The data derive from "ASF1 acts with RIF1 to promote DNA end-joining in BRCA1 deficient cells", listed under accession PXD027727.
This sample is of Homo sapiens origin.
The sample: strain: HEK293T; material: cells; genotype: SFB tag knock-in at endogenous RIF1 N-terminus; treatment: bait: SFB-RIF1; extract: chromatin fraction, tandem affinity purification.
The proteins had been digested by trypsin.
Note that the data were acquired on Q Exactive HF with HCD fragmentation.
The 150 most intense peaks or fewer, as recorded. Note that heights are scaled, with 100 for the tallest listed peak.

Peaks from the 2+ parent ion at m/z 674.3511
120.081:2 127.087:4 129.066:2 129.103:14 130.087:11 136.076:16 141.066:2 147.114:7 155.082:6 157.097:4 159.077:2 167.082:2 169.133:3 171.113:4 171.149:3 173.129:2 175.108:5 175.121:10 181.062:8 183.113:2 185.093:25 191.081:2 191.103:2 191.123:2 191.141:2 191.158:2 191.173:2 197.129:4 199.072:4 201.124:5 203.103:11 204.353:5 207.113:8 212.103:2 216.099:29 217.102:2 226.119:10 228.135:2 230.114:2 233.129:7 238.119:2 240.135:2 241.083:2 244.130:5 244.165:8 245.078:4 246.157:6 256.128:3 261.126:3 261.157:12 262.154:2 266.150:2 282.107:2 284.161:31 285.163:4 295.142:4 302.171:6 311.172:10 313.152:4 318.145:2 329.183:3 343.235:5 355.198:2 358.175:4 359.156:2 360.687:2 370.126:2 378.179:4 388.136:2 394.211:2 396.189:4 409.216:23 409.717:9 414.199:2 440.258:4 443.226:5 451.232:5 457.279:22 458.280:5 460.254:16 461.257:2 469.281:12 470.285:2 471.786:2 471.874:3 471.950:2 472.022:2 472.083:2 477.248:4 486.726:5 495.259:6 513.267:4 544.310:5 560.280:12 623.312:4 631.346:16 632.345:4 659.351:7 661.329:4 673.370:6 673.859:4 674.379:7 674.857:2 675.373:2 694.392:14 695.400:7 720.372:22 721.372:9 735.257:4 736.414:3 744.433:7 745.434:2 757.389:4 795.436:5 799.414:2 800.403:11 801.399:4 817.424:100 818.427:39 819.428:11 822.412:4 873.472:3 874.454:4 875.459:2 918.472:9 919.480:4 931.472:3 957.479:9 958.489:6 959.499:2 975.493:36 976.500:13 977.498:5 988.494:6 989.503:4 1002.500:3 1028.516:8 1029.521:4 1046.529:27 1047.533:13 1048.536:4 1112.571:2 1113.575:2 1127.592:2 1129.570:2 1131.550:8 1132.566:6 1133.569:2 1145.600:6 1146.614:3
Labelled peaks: int(AG) = 129.066 | immonium Y = 136.076 | int(GT-H2O) = 141.066 | int(GT) = 159.077 | int(VA) = 171.113 | int(TV-CO) = 173.129 | a2 = 175.108 | y1 = 175.121 | int(TV-H2O) = 183.113 | b2-H2O = 185.093 | int(TV) = 201.124 | b2 = 203.103 | int(AGT-H2O) = 212.103 | int(VAG) = 228.135 | int(AGT) = 230.114 | int(PY-CO) = 233.129 | int(PY) = 261.126 | y2 = 262.154 | b3-H2O = 284.161 | b3-H2O isotope = 285.163 | b3 = 302.171 | int(TVAG) = 329.183 | b4-H2O = 355.198 | int(PPY) = 358.175 | y6++ = 360.687 | y7++ = 409.216 | y7++ isotope = 409.717 | y4-NH3 = 443.226 | y4 = 460.254 | y4 isotope = 461.257 | b6-H2O = 513.267 | y5 = 623.312 | y6 = 720.372 | y6 isotope = 721.372 | y7-H2O = 799.414 | y7-NH3 = 800.403 | y7-NH3 isotope = 801.399 | y7 = 817.424 | y7 isotope = 818.427 | y7 2nd isotope = 819.428 | y8 = 918.472 | y8 isotope = 919.480 | y9-H2O = 957.479 | y9-H2O isotope = 958.489 | y9-H2O 2nd isotope = 959.499 | y9 = 975.493 | y9 isotope = 976.500 | y9 2nd isotope = 977.498 | y10-H2O = 1028.516 | y10-H2O isotope = 1029.521 | y10 = 1046.529 | y10 isotope = 1047.533 | y10 2nd isotope = 1048.536 | y11-H2O = 1127.592 | y11 = 1145.600
Possible peptides:
  TTVAGTPPYPTSR | near certain
Mods: none | Elemental formula: C59H94N16O20 | Calculated monoisotopic mass: 1346.6830 Da | Error: +3.4 ppm | Intensity explained: 55% | Backbone bonds with an ion: 10 of 12 | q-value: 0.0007 | From protein: Telomere-associated protein RIF1 (RIF1, Q5UIP0) | Position in protein: 1205-1217 | Taxon: Homo sapiens | Observed mass: 1346.688 Da | Cleavage: one end was not made by the enzyme | Residues the ladder does not order: P10-T11